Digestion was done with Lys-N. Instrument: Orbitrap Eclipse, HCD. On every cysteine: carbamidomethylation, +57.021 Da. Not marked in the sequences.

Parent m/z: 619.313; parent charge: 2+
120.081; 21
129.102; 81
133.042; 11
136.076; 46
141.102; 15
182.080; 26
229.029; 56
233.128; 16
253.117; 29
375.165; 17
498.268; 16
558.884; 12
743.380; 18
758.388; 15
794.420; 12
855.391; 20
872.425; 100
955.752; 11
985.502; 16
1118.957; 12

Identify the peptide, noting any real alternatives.
1. KNPASPYNLAY (very strong, 99%)

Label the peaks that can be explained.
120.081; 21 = none
129.102; 81 = none
133.042; 11 = none
136.076; 46 = Y immonium
141.102; 15 = none
182.080; 26 = y1
229.029; 56 = none
233.128; 16 = none
253.117; 29 = y2
375.165; 17 = PYN internal
498.268; 16 = b5
558.884; 12 = none
743.380; 18 = none
758.388; 15 = b7
794.420; 12 = none
855.391; 20 = b8-NH3
872.425; 100 = b8
955.752; 11 = none
985.502; 16 = b9
1118.957; 12 = none

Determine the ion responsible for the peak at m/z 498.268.
The ion b5 accounts for m/z 498.268: the first 5 residues (KNPAS), charge 1+.